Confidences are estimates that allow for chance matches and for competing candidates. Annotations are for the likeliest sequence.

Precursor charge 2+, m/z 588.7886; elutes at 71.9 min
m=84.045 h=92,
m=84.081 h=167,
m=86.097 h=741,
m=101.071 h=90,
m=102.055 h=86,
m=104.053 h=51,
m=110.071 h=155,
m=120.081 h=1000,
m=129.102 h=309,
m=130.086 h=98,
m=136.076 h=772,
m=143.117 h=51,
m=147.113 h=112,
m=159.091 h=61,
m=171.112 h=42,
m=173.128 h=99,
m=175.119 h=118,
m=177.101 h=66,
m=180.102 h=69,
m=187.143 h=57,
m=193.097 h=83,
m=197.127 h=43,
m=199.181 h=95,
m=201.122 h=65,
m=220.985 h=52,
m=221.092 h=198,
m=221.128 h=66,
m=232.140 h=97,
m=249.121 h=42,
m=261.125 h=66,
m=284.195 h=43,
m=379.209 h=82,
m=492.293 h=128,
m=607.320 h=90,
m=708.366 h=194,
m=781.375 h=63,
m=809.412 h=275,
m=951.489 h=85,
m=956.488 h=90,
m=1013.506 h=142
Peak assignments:
y(1) +R	175.119
y(2) +G	232.140
y(3) +F	379.209
y(4) +L	492.293
y(5) +D	607.320
y(6) +T	708.366
y(7) +T	809.412
y(8) +F	956.488
y(9) +G	1013.506
b(2) +YG	221.092
a(2)	193.097
internal FT-CO	221.128
internal FT	249.121
imm. L/I	86.097
imm. F	120.081
imm. Y	136.076
Sequences that fit:
1. YGFTTDLFGR, 99%
Modifications: none
Mass error: +1.3 ppm
Share of listed intensity explained: 66%
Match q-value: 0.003
Species: Homo sapiens
Precursor neutral mass: 1175.563 Da
Termini: one end was not made by the enzyme
Order not fixed by the main ion series: none

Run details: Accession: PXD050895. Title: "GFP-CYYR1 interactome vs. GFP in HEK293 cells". Sample source (organism): Homo sapiens. The digest was prepared with trypsin. Instrument: Q Exactive HF-X (fragmentation by HCD).